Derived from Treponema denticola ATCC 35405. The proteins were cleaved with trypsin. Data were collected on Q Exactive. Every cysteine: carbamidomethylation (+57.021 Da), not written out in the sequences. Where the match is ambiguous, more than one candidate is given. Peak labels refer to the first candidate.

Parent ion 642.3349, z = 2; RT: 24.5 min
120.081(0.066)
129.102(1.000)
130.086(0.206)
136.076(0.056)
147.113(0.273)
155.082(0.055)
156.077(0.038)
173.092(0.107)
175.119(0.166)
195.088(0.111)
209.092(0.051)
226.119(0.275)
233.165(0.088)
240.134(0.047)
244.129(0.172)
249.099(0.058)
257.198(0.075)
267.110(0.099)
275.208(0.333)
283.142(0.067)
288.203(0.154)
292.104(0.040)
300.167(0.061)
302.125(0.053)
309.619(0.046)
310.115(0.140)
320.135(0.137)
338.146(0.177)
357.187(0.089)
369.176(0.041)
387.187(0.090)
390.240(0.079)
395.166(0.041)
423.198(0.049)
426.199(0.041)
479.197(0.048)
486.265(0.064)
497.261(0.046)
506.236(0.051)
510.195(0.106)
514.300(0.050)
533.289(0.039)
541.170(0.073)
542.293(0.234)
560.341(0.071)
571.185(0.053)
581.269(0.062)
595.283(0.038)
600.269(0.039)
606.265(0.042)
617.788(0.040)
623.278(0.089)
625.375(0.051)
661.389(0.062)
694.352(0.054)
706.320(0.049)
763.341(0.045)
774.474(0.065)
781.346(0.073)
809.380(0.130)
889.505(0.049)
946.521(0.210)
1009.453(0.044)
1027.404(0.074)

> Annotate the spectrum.
147.113 (y1 +K), 275.208 (y2 +K), 560.341 (y5 +GID), 661.389 (y6 +T), 774.474 (y7 +L), 889.505 (y8 +D), 946.521 (y9 +G), 542.293 (y10 2+ +H), 338.146 (b3 +AEH), 395.166 (b4 +G), 510.195 (b5 +D), 623.278 (b6 +L), 781.346 (b8 +TG), 1009.453 (b10 +ID), 129.102 (y1-H2O), 130.086 (y1-NH3), 257.198 (y2-H2O), 533.289 (y10-H2O 2+), 320.135 (b3-H2O), 706.320 (b7-H2O), 763.341 (b8-H2O), 173.092 (a2), 595.283 (a6), 310.115 (internal-HGD), 387.187 (internal-GDLT), 423.198 (internal-HGDL)

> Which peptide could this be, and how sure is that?
AEHGDLTGIDKK
Confidence in the match: confident, 99%
Runners-up: n/a

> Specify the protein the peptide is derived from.
Phospholipid/glycerol acyltransferase domain-containing protein (TDE_2222, Q73KJ6), residues 259 to 270.